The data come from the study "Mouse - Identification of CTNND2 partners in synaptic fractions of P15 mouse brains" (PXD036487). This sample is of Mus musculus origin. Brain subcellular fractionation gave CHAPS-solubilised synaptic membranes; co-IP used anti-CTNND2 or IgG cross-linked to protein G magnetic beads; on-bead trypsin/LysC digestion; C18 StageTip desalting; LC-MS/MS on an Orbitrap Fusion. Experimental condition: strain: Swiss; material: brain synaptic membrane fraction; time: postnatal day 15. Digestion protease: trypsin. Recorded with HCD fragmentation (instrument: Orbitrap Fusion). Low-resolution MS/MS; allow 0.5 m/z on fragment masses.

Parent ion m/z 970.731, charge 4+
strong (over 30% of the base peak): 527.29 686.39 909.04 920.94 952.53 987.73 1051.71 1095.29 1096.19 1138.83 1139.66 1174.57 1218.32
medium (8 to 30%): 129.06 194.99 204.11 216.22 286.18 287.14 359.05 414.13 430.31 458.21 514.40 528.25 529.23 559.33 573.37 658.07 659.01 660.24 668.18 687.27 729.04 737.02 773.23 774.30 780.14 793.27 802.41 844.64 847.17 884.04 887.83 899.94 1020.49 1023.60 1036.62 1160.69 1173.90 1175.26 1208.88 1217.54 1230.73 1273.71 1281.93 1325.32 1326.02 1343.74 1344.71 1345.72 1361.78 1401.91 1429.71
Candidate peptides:
1) IKESDISPTGMASQSASSGAASGAESKPLIYQ[+0.9840]MAPPVSK - 0.45
2) anything else - 0.55
Matched peaks: y(1)-H2O at 129.06, y(4) at 430.31, b(4) at 458.21, y(5) at 527.29, y(5) isotope at 528.25, b(5) at 573.37, b(6) at 686.39, b(6) isotope at 687.27, y(13)(2+) at 737.02, b(7) at 773.23, b(16)(2+) at 802.41, y(17)(2+) or b(19)-H2O(2+) at 909.04, y(18)(2+) at 952.53, y(19)(2+) at 987.73, y(20)(2+) or b(22)-H2O(2+) at 1023.60, y(32)(3+) at 1036.62, y(22)(2+) or b(33)(3+) at 1095.29, y(23)(2+) at 1138.83, y(24)(2+) at 1174.57, y(25)(2+) at 1218.32, b(12) or y(11)-NH3 at 1230.73, y(26)(2+) at 1281.93, y(27)(2+) at 1326.02, y(12) at 1344.71, y(12) isotope at 1345.72